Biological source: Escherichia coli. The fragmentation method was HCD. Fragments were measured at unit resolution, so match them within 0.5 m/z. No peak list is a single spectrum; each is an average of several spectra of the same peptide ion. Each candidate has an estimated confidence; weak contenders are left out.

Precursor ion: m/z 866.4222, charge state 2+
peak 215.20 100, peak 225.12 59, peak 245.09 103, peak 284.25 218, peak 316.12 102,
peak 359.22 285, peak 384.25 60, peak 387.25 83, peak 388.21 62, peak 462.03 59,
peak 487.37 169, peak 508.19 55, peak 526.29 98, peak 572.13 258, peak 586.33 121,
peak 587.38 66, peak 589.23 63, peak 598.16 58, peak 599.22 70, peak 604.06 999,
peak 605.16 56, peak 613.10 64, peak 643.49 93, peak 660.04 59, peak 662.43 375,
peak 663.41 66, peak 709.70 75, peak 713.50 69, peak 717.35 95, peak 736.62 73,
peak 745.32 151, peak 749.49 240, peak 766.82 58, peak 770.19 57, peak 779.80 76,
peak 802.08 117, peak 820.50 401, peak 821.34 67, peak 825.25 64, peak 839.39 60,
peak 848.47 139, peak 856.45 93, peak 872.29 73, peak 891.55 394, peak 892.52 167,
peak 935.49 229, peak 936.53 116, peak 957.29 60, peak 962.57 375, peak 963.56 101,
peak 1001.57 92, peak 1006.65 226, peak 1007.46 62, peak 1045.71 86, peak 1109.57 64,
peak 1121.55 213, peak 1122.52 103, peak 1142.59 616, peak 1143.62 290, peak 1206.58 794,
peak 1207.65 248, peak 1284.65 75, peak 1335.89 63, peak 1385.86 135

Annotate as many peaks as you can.
215.20 a2 | 225.12 b2-H2O | 245.09 y2-NH3 | 359.22 y3 | 487.37 y4 | 508.19 b5-H2O | 526.29 b5 | 586.33 y5 | 604.06 y11^2 | 745.32 y14^2 | 749.49 y6 | 802.08 y15^2 | 820.50 y7 | 821.34 y7 iso1 | 891.55 y8 | 892.52 y8 iso1 | 962.57 y9 | 963.56 y9 iso1 | 1109.57 y10 | 1206.58 y11 | 1207.65 y11 iso1

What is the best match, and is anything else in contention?
1. ELGPEPM(ox)AAAYVQPSR, 0.99

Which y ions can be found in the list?
y3, y4, y5, y6, y7, y8, y9, y10, y11, y14 and y15.

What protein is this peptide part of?
Glycine--tRNA ligase alpha subunit (glyQ, P00960), residues 48 to 63.

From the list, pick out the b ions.
b5.